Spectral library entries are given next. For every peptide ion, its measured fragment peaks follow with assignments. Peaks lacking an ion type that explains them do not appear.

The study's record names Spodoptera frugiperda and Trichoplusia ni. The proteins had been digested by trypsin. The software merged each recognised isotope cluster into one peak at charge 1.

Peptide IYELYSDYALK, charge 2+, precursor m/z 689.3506
1) 129.102|12 "y1-H2O"
2) 130.086|5 "y1-NH3"
3) 136.076|100 "imm. Y"
4) 147.113|11 "y1"
5) 215.139|6 "internal-EL-CO"
6) 235.107|4 "internal-YA"
7) 243.133|5 "internal-EL"
8) 249.159|72 "a2"
9) 251.103|3 "internal-YS"
10) 260.196|11 "y2"
11) 265.118|9 "internal-YE-CO"
12) 277.154|37 "b2"
13) 279.097|2 "internal-DY"
14) 293.113|18 "internal-YE"
15) 331.233|11 "y3"
16) 348.119|3 "internal-YSD-H2O"
17) 348.191|2 "internal-YAL"
18) 350.134|5 "internal-DYA"
19) 366.129|13 "internal-YSD"
20) 388.186|4 "b3-H2O"
21) 406.196|19 "b3"
22) 437.166|10 "internal-SDYA"
23) 479.215|3 "internal-LYSD"
24) 494.296|15 "y4"
25) 609.327|4 "y5"
26) 696.356|15 "y6"
27) 859.418|18 "y7"
28) 972.502|12 "y8"
29) 1083.534|3 "y9-H2O"
30) 1101.545|12 "y9"
31) 1264.610|4 "y10"
How sure: 99%

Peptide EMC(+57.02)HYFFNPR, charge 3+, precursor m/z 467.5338
1) 110.072|30 "imm. H"
2) 120.081|100 "imm. F"
3) 133.043|5 "imm. C(cam)"
4) 136.076|33 "imm. Y"
5) 158.092|12 "y1-NH3"
6) 175.119|50 "y1"
7) 212.103|7 "internal-NP"
8) 255.146|15 "y2-NH3"
9) 272.172|29 "y2"
10) 298.097|13 "internal-C(+57.02)H"
11) 369.187|7 "y3-NH3"
12) 386.214|14 "y3"
13) 533.283|21 "y4"
14) 540.169|22 "b4-H2O"
15) 680.351|11 "y5"
16) 703.231|15 "b5-H2O"
17) 843.414|13 "y6"
18) 850.300|5 "b6-H2O"
19) 980.474|5 "y7"
How sure: 99%

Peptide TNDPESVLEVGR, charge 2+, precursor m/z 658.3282
1) 331.125|20 "b3"
2) 331.209|16 "y3"
3) 411.150|5 "b4-NH3"
4) 429.235|9 "internal-ESVL"
5) 460.252|14 "y4"
6) 573.336|31 "y5"
7) 672.405|13 "y6"
8) 759.436|42 "y7"
9) 870.465|6 "y8-H2O"
10) 888.479|21 "y8"
11) 967.520|6 "y9-H2O"
12) 985.531|100 "y9"
13) 1100.558|16 "y10"
How sure: 99%

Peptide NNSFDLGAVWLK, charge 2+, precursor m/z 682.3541
1) 120.081|81 "imm. F"
2) 129.102|47 "y1-H2O"
3) 130.086|35 "y1-NH3"
4) 147.113|64 "y1"
5) 159.091|41 "imm. W"
6) 171.113|9 "internal-LG"
7) 184.072|67 "internal-NS-H2O"
8) 201.100|12 "a2"
9) 202.083|12 "internal-NS"
10) 207.113|14 "internal-SF-CO"
11) 212.067|84 "b2-NH3"
12) 228.134|14 "internal-GAV"
13) 229.093|100 "b2"
14) 235.108|10 "internal-SF"
15) 242.149|9 "internal-LGA"
16) 260.197|42 "y2"
17) 272.175|24 "internal-WL-CO"
18) 298.114|37 "b3-H2O"
19) 299.097|24 "b3-NH3"
20) 300.171|11 "internal-WL"
21) 316.125|23 "b3"
22) 341.219|10 "internal-LGAV"
23) 350.133|9 "internal-SFD"
24) 357.176|20 "internal-DLGA"
25) 414.212|17 "internal-GAVW"
26) 446.277|83 "y3"
27) 545.345|23 "y4"
28) 616.381|10 "y5"
29) 673.403|63 "y6"
30) 786.487|24 "y7"
31) 901.507|58 "y8"
32) 1048.580|15 "y9"
33) 1135.616|20 "y10"
How sure: 99%

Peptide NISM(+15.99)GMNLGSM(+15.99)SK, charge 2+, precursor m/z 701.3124
1) 129.102|18 "y1-H2O"
2) 130.086|8 "y1-NH3"
3) 147.113|19 "y1"
4) 200.139|100 "a2"
5) 211.107|5 "b2-NH3"
6) 228.134|28 "b2"
7) 234.145|7 "y2"
8) 292.096|7 "internal-SM(+15.99)G"
9) 297.155|6 "b3-H2O"
10) 315.167|4 "b3"
11) 381.179|5 "y3"
12) 404.213|4 "y4-CH4SO"
13) 461.235|12 "y5-CH4SO"
14) 468.212|6 "y4"
15) 525.234|22 "y5"
16) 574.323|5 "y6-CH4SO"
17) 638.317|9 "y6"
18) 688.363|9 "y7-CH4SO"
19) 752.361|11 "y7"
20) 819.405|4 "y8-CH4SO"
21) 876.424|17 "y9-CH4SO"
22) 940.422|19 "y9"
23) 1023.463|7 "y10-CH4SO"
24) 1110.490|24 "y11-CH4SO"
25) 1174.489|6 "y11"
How sure: 98%

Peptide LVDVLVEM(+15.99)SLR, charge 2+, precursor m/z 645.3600
1) 158.091|8 "y1-NH3"
2) 175.119|40 "y1"
3) 185.165|100 "a2"
4) 213.160|43 "b2"
5) 288.203|16 "y2"
6) 314.169|11 "internal-VDV"
7) 328.187|80 "b3"
8) 375.233|7 "y3"
9) 399.262|10 "a4"
10) 427.256|15 "b4"
11) 458.270|9 "y4-CH4SO"
12) 587.319|26 "y5-CH4SO"
13) 651.312|17 "y5"
14) 686.383|36 "y6-CH4SO"
15) 750.383|25 "y6"
16) 799.468|42 "y7-CH4SO"
17) 863.466|15 "y7"
18) 898.538|13 "y8-CH4SO"
19) 962.534|6 "y8"
20) 1013.562|71 "y9-CH4SO"
21) 1077.560|30 "y9"
How sure: 99%